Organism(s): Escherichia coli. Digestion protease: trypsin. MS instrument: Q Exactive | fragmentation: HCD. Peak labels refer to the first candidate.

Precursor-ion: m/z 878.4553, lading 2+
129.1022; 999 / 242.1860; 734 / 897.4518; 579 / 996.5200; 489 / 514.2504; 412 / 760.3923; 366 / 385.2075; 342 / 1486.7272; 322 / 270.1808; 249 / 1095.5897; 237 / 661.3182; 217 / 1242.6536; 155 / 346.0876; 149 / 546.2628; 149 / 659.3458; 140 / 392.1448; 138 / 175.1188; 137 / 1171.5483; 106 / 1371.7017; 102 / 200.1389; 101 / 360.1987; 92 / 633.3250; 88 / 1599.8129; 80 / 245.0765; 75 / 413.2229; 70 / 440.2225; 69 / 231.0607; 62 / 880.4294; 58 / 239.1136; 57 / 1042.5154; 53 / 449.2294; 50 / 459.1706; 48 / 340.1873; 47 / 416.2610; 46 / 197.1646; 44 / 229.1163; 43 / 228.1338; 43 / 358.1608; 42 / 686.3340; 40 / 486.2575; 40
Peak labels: 129.1022 -> a1 | 242.1860 -> a2 | 897.4518 -> y8 | 996.5200 -> b8 | 514.2504 -> b4 | 760.3923 -> b6 | 385.2075 -> b3 | 1486.7272 -> y13 | 270.1808 -> b2 | 1095.5897 -> y10 | 661.3182 -> b5 | 1242.6536 -> y11 | 546.2628 -> y5 | 659.3458 -> y6 | 392.1448 -> int(DEF) | 175.1188 -> y1 | 1371.7017 -> y12 | 360.1987 -> y3 | 633.3250 -> a5 | 1599.8129 -> y14 | 245.0765 -> int(DE) | 440.2225 -> y8-H2O++ | 880.4294 -> y8-NH3 | 239.1136 -> int(HT) | 449.2294 -> y8++ | 229.1163 -> int(LD) | 358.1608 -> int(LDE) | 486.2575 -> a4
Peptide call: (cam)-VLDEFVVHTLGENAR
Confidence: 0.85
Competing matches: nothing close
Modifications: carbamidomethylation on the N-terminus; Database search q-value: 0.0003; Organism: Escherichia coli; Measured neutral mass: 1754.896 Da; Residues whose order the peaks leave open: G11-E12, N13-A14